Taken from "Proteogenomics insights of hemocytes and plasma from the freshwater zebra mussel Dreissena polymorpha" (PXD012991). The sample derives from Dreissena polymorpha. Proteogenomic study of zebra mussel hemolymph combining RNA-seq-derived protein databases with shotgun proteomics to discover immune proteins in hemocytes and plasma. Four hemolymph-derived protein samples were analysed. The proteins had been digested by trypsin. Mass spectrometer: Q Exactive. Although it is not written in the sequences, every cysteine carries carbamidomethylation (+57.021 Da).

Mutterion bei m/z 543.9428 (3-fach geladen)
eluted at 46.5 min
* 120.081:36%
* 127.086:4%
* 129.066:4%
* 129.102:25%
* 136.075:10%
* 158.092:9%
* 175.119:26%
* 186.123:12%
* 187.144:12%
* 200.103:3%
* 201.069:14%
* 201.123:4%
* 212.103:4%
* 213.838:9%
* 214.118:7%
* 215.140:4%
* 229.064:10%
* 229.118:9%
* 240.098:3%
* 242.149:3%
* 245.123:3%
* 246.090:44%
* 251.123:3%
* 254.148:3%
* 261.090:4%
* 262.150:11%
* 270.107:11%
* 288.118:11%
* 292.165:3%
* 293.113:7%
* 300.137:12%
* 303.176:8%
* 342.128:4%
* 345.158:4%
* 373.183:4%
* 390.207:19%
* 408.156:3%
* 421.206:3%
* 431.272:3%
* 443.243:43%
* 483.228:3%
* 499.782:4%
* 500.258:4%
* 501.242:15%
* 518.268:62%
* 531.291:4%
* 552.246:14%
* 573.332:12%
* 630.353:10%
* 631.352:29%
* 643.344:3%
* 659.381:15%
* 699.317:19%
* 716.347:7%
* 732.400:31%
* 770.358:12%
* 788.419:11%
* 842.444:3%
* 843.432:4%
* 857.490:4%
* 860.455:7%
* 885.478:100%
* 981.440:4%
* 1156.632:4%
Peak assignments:
175.12 → y1 +R
303.18 → y2 +Q
431.27 → y3 +K
659.38 → y5 +DL
788.42 → y6 +E
885.48 → y7 +P
443.24 → y7^2
499.78 → y8^2 +L
1156.63 → y10 +GT
643.34 → y11^2 +E
246.09 → b2 +MN
345.16 → b3 +V
158.09 → y1-NH3
229.06 → b2-NH3
270.11 → internal EGT-H2O
288.12 → internal EGT
342.13 → internal PED
Best hit: MNVEGTLPEDLKQR (0.90)
Calculated mass: 1628.8192 Da
Precursor error: -7.7 ppm
Share of listed intensity explained: 39%
From protein: Uncharacterized protein (DPMN_159604, A0A9D4IQV8)
Residues: 435-448
Order not shown by the fragments: M1-N2, G5-T6, D10-L11